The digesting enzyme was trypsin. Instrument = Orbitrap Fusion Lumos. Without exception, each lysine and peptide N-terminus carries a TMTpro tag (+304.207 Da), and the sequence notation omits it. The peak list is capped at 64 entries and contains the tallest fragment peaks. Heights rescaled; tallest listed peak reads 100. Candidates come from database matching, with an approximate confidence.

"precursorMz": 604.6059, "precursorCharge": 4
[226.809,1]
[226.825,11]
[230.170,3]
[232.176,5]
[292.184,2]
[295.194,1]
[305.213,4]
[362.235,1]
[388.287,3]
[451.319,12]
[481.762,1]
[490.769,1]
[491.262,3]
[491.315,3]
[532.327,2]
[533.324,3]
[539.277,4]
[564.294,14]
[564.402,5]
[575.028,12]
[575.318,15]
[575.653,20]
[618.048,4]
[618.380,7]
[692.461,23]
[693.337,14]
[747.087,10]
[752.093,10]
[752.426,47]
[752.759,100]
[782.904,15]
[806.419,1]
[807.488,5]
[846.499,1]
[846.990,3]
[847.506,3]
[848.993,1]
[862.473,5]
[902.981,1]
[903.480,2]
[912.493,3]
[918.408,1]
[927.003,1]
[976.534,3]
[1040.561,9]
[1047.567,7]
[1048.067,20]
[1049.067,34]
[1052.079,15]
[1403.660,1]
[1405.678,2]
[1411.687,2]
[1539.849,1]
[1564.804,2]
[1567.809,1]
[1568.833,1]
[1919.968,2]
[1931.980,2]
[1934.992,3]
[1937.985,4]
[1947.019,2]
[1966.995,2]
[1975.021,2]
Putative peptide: GSDELRDKVN[+0.9840]GALK [near certain, 99%]
Modified residues: deamidation on N10 | Calculated mass: 2414.3951 Da | Explained intensity: 29% | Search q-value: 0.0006 | Precursor neutral mass: 2414.394 Da | Residues the ladder does not order: S2-D3, K8-V9, G11-A12
Explained peaks:
m/z 305.213: cleaved tag
m/z 362.235: b1
m/z 451.319: y1
m/z 481.762: b6++
m/z 539.277: b7++
m/z 564.294: b3
m/z 564.402: y2
m/z 575.028: y10+++
m/z 575.318: b10+++
m/z 575.653: b10+++ isotope
m/z 618.048: y11+++
m/z 618.380: y11+++ isotope
m/z 692.461: y4
m/z 693.337: b4
m/z 806.419: b5
m/z 807.488: y5
m/z 862.473: b10++